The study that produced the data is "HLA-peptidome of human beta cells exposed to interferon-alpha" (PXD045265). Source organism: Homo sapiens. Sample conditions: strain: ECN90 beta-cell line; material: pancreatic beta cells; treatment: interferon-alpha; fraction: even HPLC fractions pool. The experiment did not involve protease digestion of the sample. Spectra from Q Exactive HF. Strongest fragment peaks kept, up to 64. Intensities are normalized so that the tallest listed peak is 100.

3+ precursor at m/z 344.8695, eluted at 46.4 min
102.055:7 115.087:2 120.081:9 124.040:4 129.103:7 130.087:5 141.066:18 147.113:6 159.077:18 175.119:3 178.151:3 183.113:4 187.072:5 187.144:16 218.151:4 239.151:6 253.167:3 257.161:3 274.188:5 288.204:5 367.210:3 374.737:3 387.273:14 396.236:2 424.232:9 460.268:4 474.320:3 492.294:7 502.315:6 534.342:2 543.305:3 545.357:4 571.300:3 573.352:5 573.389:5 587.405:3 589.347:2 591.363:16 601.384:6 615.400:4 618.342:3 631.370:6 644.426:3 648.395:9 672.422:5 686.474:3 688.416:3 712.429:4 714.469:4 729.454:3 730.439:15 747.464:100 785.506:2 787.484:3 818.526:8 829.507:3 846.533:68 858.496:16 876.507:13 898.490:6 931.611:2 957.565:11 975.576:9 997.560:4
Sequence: GEVRGFLRV
Est. probability: 99%
PTMs: none
Formula: C46H77N15O12
Mass error: -0.9 ppm
Share of listed intensity explained: 57%
Cleavages seen: 7 of 8
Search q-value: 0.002
Source protein: Kinesin-like protein KIF1B (KIF1B, O60333)
Residues: 1000-1008
Organism: Homo sapiens
Residues the ladder does not order: R8-V9
Fragment matches: y6 747.46, y7 846.53, a2 159.08, y5 591.36, y6-NH3 730.44, y3 387.27, y8-H2O 957.57, b4-H2O 424.23, F immonium 120.08, y8 975.58, E immonium 102.06, b8-NH3 898.49, b2 187.07, y2 274.19, internal VRGF 460.27, y2-NH3 257.16, y7-NH3 829.51, y4 534.34